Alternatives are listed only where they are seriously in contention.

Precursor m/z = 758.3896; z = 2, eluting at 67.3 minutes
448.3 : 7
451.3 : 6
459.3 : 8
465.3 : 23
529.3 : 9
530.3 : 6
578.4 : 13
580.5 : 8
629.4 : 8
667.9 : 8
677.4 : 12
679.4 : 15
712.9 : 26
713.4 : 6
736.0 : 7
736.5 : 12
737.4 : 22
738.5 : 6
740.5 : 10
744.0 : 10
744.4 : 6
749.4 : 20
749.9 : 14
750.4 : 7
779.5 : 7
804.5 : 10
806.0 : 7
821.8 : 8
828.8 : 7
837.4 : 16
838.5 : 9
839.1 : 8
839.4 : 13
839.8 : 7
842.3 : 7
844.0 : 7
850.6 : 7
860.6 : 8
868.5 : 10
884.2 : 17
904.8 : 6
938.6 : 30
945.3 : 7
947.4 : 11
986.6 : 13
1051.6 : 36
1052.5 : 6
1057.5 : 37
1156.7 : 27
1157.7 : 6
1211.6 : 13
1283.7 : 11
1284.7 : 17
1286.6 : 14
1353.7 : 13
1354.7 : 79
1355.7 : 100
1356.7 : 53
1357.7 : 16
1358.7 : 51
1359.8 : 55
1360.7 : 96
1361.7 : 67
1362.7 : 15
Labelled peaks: 459.3 y4, 465.3 b1, 578.4 b2, 677.4 y6, 679.4 b3, 749.4 precursor-H2O^2+, 837.4 y7, 838.5 y7 13C, 839.4 b4, 938.6 y8, 986.6 b5, 1051.6 y9, 1052.5 y9 13C, 1057.5 b6, 1156.7 b7, 1157.7 b7 13C, 1284.7 b8
Assignment: (+304.21)-C(+57.02)LTC(+57.02)FAVQGR [0.99]
Chemical formula: C58[13C]7H107N17[15N]2O18S2 | Mass error: -0.8 ppm | Source protein: UPAR/Ly6 domain-containing protein (LOC106995352, A0A5F7ZEC1) | Protein positions: 47-56 | Precursor neutral mass: 1514.765 Da | Order not shown by the fragments: G9-R10

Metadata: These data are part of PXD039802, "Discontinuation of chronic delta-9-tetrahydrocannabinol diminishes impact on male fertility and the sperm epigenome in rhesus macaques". Origin (species): Macaca mulatta. Experimental condition: run type: fraction series; material: seminal fluid; mixed conditions: pre-THC, moderate THC, heavy THC and post-discontinuation samples plus pooled reference. For digestion, trypsin was used. The peptides were measured on Orbitrap Fusion. MS2 resolution: low (0.5 m/z tolerance).